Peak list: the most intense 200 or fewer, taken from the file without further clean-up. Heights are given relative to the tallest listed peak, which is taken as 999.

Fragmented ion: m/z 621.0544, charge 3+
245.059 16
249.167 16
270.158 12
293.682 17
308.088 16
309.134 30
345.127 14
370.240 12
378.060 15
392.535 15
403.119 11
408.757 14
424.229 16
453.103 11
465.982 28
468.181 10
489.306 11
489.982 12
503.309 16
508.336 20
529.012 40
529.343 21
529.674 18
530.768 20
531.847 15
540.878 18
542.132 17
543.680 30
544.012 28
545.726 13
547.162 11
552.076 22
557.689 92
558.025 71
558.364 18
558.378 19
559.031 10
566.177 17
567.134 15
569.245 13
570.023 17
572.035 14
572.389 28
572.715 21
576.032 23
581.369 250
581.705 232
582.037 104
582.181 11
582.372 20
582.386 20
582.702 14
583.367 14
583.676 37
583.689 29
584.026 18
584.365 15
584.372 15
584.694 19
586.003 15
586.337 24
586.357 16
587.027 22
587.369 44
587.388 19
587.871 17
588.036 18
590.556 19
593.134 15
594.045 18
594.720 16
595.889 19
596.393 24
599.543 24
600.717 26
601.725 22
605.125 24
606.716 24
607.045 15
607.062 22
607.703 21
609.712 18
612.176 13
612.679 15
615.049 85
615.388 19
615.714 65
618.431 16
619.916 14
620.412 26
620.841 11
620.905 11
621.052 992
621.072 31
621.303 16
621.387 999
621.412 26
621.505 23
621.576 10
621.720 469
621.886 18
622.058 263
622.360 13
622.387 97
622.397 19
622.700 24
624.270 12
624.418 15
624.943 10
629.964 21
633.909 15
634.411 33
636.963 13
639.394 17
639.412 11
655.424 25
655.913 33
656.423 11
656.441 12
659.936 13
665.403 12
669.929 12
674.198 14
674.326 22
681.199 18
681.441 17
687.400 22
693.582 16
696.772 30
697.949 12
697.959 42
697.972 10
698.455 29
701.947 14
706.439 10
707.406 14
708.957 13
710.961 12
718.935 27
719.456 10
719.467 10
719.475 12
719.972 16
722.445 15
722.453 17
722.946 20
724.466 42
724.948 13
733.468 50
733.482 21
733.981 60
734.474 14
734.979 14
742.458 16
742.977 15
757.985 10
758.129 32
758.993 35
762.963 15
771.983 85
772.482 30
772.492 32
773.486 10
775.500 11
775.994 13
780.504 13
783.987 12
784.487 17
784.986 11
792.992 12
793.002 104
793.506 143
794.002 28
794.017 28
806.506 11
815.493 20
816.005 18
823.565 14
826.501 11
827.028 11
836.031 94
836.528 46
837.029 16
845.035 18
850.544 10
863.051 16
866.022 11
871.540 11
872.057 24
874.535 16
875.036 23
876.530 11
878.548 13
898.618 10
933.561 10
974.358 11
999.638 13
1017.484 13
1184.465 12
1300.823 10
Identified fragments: [(293.682, "y6^2"), (424.229, "b3"), (489.306, "y5"), (586.357, "y6"), (615.049, "parent-H2O^3"), (615.388, "parent-H2O^3 M+1"), (621.052, "parent^3"), (621.387, "parent^3 M+1"), (655.424, "y12^2"), (665.403, "b5"), (687.400, "y7"), (710.961, "y13-NH3^2"), (719.467, "y13^2"), (719.972, "y13^2 M+1"), (722.445, "b12^2"), (722.946, "b12^2 M+1"), (762.963, "b13-H2O^2"), (771.983, "b13^2"), (772.482, "b13^2 M+1"), (783.987, "y14-H2O^2"), (784.487, "y14-NH3^2"), (784.986, "y14-NH3^2 M+1"), (793.002, "y14^2"), (793.506, "y14^2 M+1"), (794.002, "y14^2 M+2"), (815.493, "y8"), (827.028, "b14-H2O^2"), (836.031, "b14^2"), (836.528, "b14^2 M+1"), (837.029, "b14^2 M+2"), (866.022, "y15-NH3^2"), (871.540, "b15^2"), (874.535, "y15^2"), (875.036, "y15^2 M+1")]
Match: LYFKLRPKKTPAVKAT (firm, 99%)
PTMs: none
Chemical formula: C89H149N23O20
Calculated mass: 1860.1349 Da
Mass error: +3.5 ppm
Cleavages seen: 13 of 15
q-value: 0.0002
Measured neutral mass: 1860.141 Da
Order not shown by the fragments: R6-K8

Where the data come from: In terms of species, the sample is from Mus musculus. The sample: material: liver; extract: endogenous peptide extract. Sample preparation did not include digestion with a protease. The instrument in this experiment was timsTOF HT.